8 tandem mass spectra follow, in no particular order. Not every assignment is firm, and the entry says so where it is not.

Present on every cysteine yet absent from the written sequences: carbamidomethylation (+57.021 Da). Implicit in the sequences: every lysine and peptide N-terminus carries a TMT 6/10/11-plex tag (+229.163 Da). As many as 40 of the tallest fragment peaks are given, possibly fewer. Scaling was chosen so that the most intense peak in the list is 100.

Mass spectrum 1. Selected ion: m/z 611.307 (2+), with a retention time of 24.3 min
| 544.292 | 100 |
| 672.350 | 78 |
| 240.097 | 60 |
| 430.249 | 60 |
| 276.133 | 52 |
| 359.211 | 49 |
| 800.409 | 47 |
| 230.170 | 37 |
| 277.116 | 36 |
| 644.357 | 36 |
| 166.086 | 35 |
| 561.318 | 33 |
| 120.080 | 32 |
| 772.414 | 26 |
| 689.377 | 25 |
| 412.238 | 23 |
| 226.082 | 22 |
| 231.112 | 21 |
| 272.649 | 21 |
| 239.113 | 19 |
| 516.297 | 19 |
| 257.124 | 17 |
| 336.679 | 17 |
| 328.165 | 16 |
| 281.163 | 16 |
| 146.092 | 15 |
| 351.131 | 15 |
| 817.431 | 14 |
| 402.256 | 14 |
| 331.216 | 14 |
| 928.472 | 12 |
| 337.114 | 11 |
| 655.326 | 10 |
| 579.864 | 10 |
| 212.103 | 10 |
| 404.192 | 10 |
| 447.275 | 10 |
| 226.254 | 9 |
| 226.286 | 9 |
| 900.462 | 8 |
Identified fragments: [(230.17, "tag ion"), (331.22, "a1"), (359.21, "b1"), (402.26, "a2"), (412.24, "b2-H2O"), (430.25, "b2"), (516.30, "a3"), (544.29, "b3"), (644.36, "a4"), (655.33, "b4-NH3"), (672.35, "b4"), (900.46, "b6")]
Proposed peptides:
#1 EANQDIM(ox)R	about even
Observed mass: 1220.599 Da

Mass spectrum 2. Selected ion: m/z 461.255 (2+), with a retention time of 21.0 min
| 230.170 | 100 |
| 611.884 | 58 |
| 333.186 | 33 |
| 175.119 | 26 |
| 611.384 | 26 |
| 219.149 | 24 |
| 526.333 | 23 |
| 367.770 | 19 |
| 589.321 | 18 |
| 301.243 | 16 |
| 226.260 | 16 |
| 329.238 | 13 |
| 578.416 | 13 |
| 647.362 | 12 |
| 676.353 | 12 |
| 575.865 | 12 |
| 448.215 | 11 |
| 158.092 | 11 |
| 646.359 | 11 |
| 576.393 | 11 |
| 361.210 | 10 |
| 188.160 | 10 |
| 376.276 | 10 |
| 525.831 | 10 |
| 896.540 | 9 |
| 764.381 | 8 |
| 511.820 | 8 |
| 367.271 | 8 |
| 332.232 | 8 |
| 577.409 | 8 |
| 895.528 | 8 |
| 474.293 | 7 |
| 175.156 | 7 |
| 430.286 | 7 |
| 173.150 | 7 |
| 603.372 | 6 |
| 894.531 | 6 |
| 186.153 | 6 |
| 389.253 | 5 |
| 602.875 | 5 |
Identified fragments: no ion series assigned
Proposed peptides: no reliable match
Observed mass: 920.495 Da

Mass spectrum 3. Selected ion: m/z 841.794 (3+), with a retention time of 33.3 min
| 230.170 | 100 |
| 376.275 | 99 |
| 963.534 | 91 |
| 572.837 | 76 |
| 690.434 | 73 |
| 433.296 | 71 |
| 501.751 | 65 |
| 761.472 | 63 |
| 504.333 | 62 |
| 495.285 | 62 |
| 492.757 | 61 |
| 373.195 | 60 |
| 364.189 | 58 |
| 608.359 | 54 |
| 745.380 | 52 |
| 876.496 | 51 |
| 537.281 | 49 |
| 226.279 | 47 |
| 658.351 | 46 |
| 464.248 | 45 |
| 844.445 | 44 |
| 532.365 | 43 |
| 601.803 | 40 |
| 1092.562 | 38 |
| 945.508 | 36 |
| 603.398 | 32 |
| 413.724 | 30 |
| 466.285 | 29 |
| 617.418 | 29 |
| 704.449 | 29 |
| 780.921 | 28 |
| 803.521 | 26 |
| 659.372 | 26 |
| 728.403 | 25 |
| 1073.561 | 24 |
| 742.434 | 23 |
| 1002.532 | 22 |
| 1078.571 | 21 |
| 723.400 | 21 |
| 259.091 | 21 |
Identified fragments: no ion series assigned
Proposed peptides: no confident match
Observed mass: 2522.360 Da

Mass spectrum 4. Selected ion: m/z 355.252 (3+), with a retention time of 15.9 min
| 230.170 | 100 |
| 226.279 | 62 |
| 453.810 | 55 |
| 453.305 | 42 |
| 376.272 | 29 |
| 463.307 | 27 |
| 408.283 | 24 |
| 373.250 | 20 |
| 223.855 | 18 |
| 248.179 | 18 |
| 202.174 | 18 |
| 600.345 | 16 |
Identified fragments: no ion series assigned
Proposed peptides: unassigned
Observed mass: 1062.734 Da

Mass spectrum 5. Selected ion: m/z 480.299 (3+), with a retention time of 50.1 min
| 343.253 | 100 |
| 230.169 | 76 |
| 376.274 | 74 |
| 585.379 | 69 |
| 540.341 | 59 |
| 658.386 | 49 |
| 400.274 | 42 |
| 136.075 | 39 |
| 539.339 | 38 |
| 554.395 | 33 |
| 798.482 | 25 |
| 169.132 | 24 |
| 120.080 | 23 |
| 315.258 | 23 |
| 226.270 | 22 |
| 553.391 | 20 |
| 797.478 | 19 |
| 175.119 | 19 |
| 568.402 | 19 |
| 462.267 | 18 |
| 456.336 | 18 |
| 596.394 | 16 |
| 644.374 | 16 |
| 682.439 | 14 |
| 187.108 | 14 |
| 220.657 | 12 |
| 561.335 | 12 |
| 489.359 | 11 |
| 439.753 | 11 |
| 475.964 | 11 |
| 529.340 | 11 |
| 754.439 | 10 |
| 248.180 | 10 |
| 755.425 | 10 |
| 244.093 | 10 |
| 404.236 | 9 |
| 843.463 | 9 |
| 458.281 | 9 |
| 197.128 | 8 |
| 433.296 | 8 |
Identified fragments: [(175.12, "y1"), (230.17, "tag ion"), (315.26, "a1"), (343.25, "b1"), (456.34, "b2"), (462.27, "y4"), (561.34, "y5"), (585.38, "b3"), (658.39, "y6"), (682.44, "b4")]
Proposed peptides:
#1 LLEPVPVSVTR	almost certain
Source protein: Archaemetzincin-2 (AMZ2, Q86W34); Species: Homo sapiens; Observed mass: 1437.875 Da

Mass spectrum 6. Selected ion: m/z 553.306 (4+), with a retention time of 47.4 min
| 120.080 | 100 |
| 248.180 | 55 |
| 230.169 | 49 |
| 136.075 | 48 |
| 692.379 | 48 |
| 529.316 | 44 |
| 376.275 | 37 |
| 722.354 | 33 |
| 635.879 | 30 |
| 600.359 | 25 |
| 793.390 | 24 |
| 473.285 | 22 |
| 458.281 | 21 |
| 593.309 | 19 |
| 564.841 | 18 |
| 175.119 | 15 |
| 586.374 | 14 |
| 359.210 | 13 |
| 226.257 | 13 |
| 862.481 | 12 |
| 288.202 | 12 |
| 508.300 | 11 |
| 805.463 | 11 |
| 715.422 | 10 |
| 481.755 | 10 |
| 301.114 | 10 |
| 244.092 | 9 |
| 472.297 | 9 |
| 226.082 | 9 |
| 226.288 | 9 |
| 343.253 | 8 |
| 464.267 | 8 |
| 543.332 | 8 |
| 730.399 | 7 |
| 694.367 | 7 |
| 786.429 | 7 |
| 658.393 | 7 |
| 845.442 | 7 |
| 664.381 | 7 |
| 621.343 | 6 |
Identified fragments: no ion series assigned
Proposed peptides: none found
Observed mass: 2209.195 Da

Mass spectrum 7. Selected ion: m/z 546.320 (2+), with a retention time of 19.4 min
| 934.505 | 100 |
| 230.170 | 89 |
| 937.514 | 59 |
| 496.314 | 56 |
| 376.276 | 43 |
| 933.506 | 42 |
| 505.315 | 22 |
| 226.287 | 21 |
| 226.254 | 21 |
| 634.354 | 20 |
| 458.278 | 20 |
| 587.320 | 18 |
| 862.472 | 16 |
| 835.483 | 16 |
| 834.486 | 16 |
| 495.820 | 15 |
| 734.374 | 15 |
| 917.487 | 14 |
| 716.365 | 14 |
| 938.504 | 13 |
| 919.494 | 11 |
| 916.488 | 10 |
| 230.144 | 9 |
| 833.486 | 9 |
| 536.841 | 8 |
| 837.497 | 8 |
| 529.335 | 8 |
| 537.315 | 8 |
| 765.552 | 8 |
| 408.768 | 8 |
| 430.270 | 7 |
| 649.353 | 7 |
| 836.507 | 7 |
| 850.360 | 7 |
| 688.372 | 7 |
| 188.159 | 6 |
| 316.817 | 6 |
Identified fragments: no ion series assigned
Proposed peptides: none found
Observed mass: 1090.625 Da

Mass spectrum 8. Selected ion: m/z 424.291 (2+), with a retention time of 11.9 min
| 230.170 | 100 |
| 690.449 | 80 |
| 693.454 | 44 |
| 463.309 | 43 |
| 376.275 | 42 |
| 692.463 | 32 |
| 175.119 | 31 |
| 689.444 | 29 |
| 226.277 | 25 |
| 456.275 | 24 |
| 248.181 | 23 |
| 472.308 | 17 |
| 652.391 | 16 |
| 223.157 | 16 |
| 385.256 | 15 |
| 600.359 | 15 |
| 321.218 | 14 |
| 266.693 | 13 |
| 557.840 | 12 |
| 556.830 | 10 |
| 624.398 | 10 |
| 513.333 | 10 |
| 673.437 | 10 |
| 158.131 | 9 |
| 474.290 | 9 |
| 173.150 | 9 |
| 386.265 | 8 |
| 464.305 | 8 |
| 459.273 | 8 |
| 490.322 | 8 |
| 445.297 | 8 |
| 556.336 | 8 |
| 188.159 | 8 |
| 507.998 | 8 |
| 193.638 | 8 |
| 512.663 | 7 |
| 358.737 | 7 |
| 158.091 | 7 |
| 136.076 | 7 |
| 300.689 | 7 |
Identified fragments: no ion series assigned
Proposed peptides: no reliable match
Observed mass: 846.567 Da

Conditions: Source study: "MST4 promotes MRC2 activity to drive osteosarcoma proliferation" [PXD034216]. The sample was obtained from Homo sapiens. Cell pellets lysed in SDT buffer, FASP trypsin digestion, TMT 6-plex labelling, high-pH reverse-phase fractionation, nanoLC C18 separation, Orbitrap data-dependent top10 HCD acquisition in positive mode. Recorded for this sample: strain: SaOS-2; material: osteosarcoma cells; tmt mix: MST4 overexpression and empty vector control, three replicates each. Proteins were proteolysed with trypsin. Mass spectrometer Orbitrap Fusion, fragmentation HCD.